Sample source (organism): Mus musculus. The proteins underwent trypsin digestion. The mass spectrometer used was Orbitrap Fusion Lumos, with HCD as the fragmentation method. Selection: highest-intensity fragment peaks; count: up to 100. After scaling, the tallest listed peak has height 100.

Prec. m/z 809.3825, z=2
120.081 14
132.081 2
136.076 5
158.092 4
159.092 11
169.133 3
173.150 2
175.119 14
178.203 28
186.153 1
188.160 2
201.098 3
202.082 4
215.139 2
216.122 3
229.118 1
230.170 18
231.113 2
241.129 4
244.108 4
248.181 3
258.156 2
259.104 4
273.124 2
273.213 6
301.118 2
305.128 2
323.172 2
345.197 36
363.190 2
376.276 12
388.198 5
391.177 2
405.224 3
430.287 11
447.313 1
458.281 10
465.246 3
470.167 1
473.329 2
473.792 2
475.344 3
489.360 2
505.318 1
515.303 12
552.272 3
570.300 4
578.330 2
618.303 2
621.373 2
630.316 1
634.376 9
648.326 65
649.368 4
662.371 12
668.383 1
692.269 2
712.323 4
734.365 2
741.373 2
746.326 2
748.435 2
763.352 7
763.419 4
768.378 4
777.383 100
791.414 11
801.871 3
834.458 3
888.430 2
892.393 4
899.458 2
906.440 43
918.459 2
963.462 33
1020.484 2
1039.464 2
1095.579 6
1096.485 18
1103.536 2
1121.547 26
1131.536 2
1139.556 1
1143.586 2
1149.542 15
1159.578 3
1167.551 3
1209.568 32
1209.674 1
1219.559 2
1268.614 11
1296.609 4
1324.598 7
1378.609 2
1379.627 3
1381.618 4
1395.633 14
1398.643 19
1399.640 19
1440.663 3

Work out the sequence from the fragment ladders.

The precursor sits at m/z 809.3825 with charge 2+, so the neutral mass is 1616.750 Da.

The b ions, taken from the N-terminus, build up from a proton (1.007):
b1 345.197: +344.190 = D with the terminal +229.16
b2 458.281: +113.084 = L/I
b3 515.303: +57.022 = G
b4 662.371: +147.068 = F
b5 791.414: +129.043 = E
b6 906.440: +115.026 = D
b7 963.462: +57.022 = G
b8 1149.542: +186.080 = W
b9 1296.609: +147.067 = F
Gap between the last b ion and the whole peptide (MH+, less water): 303.14 = a gap, perhaps M(+15.99) + R

Result: (+229.16)-DLGFEDGWF[gap 303.14], incomplete where a mass is shown. Mass does not tell L from I, so L stands for either.

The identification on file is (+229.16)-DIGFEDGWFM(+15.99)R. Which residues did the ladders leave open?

303.14: M(+15.99)R, 303.137 by calculation
The peptide's calculated mass is 1616.750 Da.

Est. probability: 0.99
Peaks accounted for: 120.081 [imm. F], 158.092 [y1-NH3], 159.092 [imm. W], 175.119 [y1], 230.170 [tag ion], 258.156 [y2-CH4SO], 305.128 [y2-NH3], 345.197 [b1], 391.177 [internal GWF], 405.224 [y3-CH4SO], 430.287 [a2], 458.281 [b2], 515.303 [b3], 634.376 [a4], 648.326 [y5-CH4SO], 662.371 [b4], 712.323 [y5], 763.352 [y6-CH4SO], 763.419 [a5], 777.383 [precursor-CH4SO++], 791.414 [b5], 888.430 [b6-H2O], 892.393 [y7-CH4SO], 906.440 [b6], 963.462 [b7], 1039.464 [y8-CH4SO], 1096.485 [y9-CH4SO], 1121.547 [a8], 1131.536 [b8-H2O], 1149.542 [b8], 1209.568 [y10-CH4SO], 1268.614 [a9], 1296.609 [b9]